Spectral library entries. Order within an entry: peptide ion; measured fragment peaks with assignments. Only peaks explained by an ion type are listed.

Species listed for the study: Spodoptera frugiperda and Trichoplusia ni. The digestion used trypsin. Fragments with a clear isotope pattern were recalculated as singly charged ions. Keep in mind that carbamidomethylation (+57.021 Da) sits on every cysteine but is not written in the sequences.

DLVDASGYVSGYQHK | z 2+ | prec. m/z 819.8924
110.072 | 141 [immonium H]
129.102 | 102 [y1-H2O+]
130.087 | 56 [y1-NH3+]
136.076 | 142 [immonium Y]
147.113 | 118 [y1+]
159.076 | 44 [internal AS]
187.071 | 56 [internal DA]
187.108 | 45 [internal VS]
201.123 | 999 [a2+]
215.103 | 130 [internal VD]
229.118 | 953 [b2+]
266.161 | 159 [y2-H2O+]
284.172 | 268 [y2+]
286.140 | 65 [internal VDA]
308.124 | 61 [internal SGY]
328.186 | 150 [b3+]
394.220 | 76 [y3-H2O+]
395.203 | 100 [y3-NH3+]
412.230 | 83 [y3+]
443.215 | 112 [b4+]
632.316 | 170 [y5+]
719.347 | 376 [y6+]
981.477 | 99 [y8+]
1020.485 | 49 [y9-H2O+]
1038.501 | 290 [y9+]
1107.521 | 55 [y10-H2O+]
1125.533 | 297 [y10+]
1196.570 | 165 [y11+]
1293.585 | 71 [y12-H2O+]
1311.596 | 325 [y12+]
Confidence: 99%

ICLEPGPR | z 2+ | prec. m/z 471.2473
133.043 | 66 [immonium C(cam)]
175.119 | 151 [y1+]
246.127 | 221 [a2+]
255.145 | 73 [y2-NH3+]
274.122 | 320 [b2+]
403.165 | 54 [internal CLE]
409.220 | 231 [y4-NH3+]
426.246 | 999 [y4+]
537.277 | 55 [y5-H2O+]
555.289 | 144 [y5+]
668.372 | 480 [y6+]
828.406 | 438 [y7+]
Confidence: 99%

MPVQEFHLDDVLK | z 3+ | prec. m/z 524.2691
110.072 | 542 [immonium H]
120.081 | 500 [immonium F]
129.102 | 580 [y1-H2O+]
130.086 | 667 [y1-NH3+]
147.113 | 886 [y1+]
169.134 | 999 [internal PV-CO]
187.108 | 321 [internal DV-CO]
197.128 | 363 [internal PV]
215.103 | 249 [internal DV]
228.134 | 151 [internal VQ]
258.109 | 133 [internal QE]
260.197 | 395 [y2+]
285.135 | 141 [internal FH]
325.187 | 208 [internal PVQ]
359.265 | 180 [y3+]
454.229 | 168 [internal PVQE]
589.321 | 160 [y5+]
613.313 | 128 [y10-H2O++]
702.403 | 263 [y6+]
738.356 | 156 [internal PVQEFH]
839.461 | 351 [y7+]
986.534 | 214 [y8+]
1115.574 | 147 [y9+]
1226.610 | 411 [y10-NH3+]
1342.700 | 172 [y11+]
1439.752 | 232 [y12+]
Confidence: 99%

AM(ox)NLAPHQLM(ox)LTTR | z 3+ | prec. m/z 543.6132
110.072 | 892 [immonium H]
155.082 | 446 [b2-CH4SO+]
175.119 | 411 [y1+]
219.080 | 474 [b2+]
333.122 | 256 [b3+]
573.337 | 278 [y5-CH4SO+]
686.422 | 440 [y6-CH4SO+]
750.419 | 285 [y6+]
814.478 | 572 [y7-CH4SO+]
878.478 | 414 [y7+]
951.537 | 654 [y8-CH4SO+]
1015.536 | 830 [y8+]
1048.591 | 999 [y9-CH4SO+]
1112.588 | 878 [y9+]
Confidence: 99%

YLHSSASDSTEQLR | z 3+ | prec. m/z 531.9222
110.072 | 999 [immonium H]
136.076 | 884 [immonium Y]
157.061 | 114 [internal SS-H2O]
158.092 | 146 [y1-NH3+]
175.072 | 106 [internal SS]
175.119 | 642 [y1+]
203.066 | 132 [internal SD]
225.098 | 292 [internal HS]
249.160 | 163 [a2+]
251.150 | 115 [internal LH]
288.203 | 260 [y2+]
399.237 | 105 [y3-NH3+]
414.214 | 330 [b3+]
416.262 | 571 [y3+]
527.291 | 189 [y4-H2O+]
545.305 | 774 [y4+]
570.266 | 118 [b5-H2O+]
641.303 | 144 [b6-H2O+]
646.352 | 446 [y5+]
659.316 | 121 [b6+]
733.384 | 279 [y6+]
861.375 | 140 [b8+]
Confidence: 99%